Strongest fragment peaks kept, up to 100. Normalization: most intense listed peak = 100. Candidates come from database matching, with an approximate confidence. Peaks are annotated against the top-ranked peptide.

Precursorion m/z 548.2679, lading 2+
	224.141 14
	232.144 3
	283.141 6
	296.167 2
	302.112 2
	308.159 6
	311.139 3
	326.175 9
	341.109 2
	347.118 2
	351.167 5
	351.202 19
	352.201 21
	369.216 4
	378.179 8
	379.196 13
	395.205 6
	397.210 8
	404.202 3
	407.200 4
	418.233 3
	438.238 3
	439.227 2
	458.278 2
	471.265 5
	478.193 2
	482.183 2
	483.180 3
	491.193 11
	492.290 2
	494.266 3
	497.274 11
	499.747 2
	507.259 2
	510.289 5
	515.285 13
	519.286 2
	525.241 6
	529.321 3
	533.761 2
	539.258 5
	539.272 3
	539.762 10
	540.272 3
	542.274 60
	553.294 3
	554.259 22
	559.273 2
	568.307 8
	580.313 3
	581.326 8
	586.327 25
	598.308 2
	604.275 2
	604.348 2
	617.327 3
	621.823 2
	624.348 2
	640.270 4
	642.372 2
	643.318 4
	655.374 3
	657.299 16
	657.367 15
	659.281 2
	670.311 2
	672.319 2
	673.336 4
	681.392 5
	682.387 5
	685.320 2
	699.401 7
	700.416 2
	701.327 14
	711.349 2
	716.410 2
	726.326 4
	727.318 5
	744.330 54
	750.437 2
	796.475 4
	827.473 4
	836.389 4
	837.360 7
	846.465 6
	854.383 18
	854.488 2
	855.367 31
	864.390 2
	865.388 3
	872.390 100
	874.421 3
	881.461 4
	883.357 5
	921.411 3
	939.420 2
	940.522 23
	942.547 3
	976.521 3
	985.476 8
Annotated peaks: none
Assignment: none found
Precursor neutral mass: 1094.521 Da

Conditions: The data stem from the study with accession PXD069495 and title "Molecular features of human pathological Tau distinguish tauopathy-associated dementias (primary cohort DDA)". organism=Homo sapiens. Conditions of this sample: material: cerebral cortex; clinical group: chronic traumatic encephalopathy; extract: sarkosyl-insoluble fraction. Digestion was done with trypsin. Data acquired on timsTOF Pro.